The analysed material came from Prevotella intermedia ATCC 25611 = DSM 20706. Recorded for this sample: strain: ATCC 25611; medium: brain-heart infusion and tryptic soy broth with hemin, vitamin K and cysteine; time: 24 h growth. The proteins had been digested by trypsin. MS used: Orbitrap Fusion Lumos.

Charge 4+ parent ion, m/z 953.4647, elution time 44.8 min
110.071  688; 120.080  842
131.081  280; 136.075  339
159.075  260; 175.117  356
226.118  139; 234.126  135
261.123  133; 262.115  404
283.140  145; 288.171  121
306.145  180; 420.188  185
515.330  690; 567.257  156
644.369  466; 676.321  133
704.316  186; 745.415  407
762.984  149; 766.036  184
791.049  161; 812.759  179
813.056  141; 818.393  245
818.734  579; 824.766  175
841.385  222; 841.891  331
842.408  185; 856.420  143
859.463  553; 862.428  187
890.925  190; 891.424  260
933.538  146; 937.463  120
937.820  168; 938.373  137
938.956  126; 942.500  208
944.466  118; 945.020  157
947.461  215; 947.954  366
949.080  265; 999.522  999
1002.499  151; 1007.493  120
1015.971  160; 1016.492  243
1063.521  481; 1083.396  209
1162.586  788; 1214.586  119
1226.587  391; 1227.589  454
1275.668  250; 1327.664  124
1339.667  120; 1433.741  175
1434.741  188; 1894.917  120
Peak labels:
- 175.117: y1+ +R
- 515.330: y5+
- 644.369: y6+ +E
- 745.415: y7+ +T
- 859.463: y8+ +N
- 1063.521: y10+ +GM[Oxidation]
- 1226.587: y11+ +Y
- 1339.667: y12+ +L
- 1002.499: y27+++
- 159.075: b2+ +SA
- 306.145: b3+ +F
- 420.188: b4+ +N
- 567.257: b5+ +F
- 704.316: b6+ +H
- 841.385: b14++
- 890.925: b15++ +V
- 947.461: b16++ +L
- 942.500: y9-CH4SO+
- 999.522: y10-CH4SO+
- 1162.586: y11-CH4SO+
- 1275.668: y12-CH4SO+
- 1433.741: y14-CH4SO+
- 938.956: b16-NH3++
- 131.081: a2+
- 676.321: a6+
- 226.118: int(PQ)
- 283.140: int(GPQ)
- 110.071: H immonium
- 120.080: F immonium
- 136.075: Y immonium
- 841.891: b14++ isotope
- 891.424: b15++ isotope
- 1227.589: y11+ isotope
- 1434.741: y14-CH4SO+ isotope
Possible peptides:
1) SAFNFHTYDIDRVDVLHGPQGTLYGM[Oxidation]NTEGGLIR isolated at M+1 (confidence 85%)
Modified residues: oxidation on M26; Explained intensity: 67%; Measured neutral mass: 3809.830 Da (M+1 peak); Stretches of unproven order: S1-A2, Y8-D14, H17-T22, G25-M26, G30-I33